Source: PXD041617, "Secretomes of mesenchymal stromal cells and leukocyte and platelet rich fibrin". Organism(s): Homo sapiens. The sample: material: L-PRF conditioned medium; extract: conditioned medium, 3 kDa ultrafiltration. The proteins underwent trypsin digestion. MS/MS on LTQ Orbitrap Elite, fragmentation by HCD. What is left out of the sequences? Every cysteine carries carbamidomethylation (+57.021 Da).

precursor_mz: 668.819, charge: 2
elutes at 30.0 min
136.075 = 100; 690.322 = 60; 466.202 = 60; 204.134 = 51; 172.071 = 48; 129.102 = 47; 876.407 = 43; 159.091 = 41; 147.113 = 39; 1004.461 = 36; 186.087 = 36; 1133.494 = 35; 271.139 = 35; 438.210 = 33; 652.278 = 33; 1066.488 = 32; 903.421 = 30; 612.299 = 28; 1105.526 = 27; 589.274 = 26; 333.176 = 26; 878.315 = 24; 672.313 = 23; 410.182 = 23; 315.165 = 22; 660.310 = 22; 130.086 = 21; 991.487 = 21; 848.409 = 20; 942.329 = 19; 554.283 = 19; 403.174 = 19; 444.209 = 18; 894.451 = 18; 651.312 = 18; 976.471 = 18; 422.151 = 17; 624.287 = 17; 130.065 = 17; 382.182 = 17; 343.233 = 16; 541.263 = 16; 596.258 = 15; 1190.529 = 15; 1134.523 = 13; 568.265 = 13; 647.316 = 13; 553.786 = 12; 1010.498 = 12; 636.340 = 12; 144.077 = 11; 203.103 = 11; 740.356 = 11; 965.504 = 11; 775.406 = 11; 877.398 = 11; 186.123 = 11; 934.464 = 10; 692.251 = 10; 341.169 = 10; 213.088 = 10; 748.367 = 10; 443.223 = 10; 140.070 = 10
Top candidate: RMDSVTWQEGK (0.99)
Chemical formula: C56H89N17O19S
Calculated monoisotopic mass: 1335.6241 Da
Intensity explained: 42%
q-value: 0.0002
Source protein: Lymphocyte antigen 6 complex locus protein G6f (LY6G6F, Q5SQ64)
Position in protein: 153-163
Organism: Homo sapiens
Assigned peaks: 690.32 b6 | 204.13 y2 | 129.10 y1-H2O | 876.41 b7 | 159.09 immonium W | 147.11 y1 | 1004.46 b8 | 1133.49 b9 | 589.27 b5 | 333.18 y3 | 672.31 b6-H2O | 315.17 y3-H2O | 660.31 p-NH3++ | 130.09 y1-NH3 | 848.41 a7 | 403.17 b3 | 444.21 y4-NH3 | 976.47 a8 | 1190.53 b10 | 647.32 y5 | 186.12 y2-H2O | 934.46 y8 | 748.37 y6 | 443.22 y4-H2O